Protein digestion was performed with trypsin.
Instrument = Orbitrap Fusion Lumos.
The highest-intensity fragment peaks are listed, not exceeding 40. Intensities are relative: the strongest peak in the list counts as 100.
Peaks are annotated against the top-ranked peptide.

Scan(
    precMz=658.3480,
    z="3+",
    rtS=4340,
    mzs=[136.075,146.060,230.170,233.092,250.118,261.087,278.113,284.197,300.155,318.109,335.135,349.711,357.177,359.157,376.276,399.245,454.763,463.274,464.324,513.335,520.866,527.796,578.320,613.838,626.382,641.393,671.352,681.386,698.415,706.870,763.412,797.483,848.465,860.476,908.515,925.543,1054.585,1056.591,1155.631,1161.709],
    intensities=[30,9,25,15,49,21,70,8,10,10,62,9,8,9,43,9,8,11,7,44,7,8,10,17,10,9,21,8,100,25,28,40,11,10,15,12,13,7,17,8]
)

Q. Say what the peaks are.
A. 376.276 (y1), 513.335 (y2), 641.393 (y3), 698.415 (y4), 349.711 (y4 2+), 797.483 (y5), 399.245 (y5 2+), 925.543 (y6), 463.274 (y6 2+), 1054.585 (y7), 527.796 (y7 2+), 1155.631 (y8), 578.320 (y8 2+), 613.838 (y9 2+), 671.352 (y10 2+), 706.870 (y11 2+), 763.412 (y12 2+), 848.465 (y14 2+), 278.113 (b2), 335.135 (b3), 681.386 (y4-NH3), 908.515 (y6-NH3), 454.763 (y6-NH3 2+), 261.087 (b2-NH3), 318.109 (b3-NH3), 250.118 (a2), 284.197 (internal GIL), 300.155 (internal LAD), 357.177 (internal EQV), 359.157 (internal TEQ), 136.075 (imm. Y), 230.170 (tag ion)

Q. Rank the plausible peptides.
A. NYGILADATEQVGQHK[TMT6plex], 99%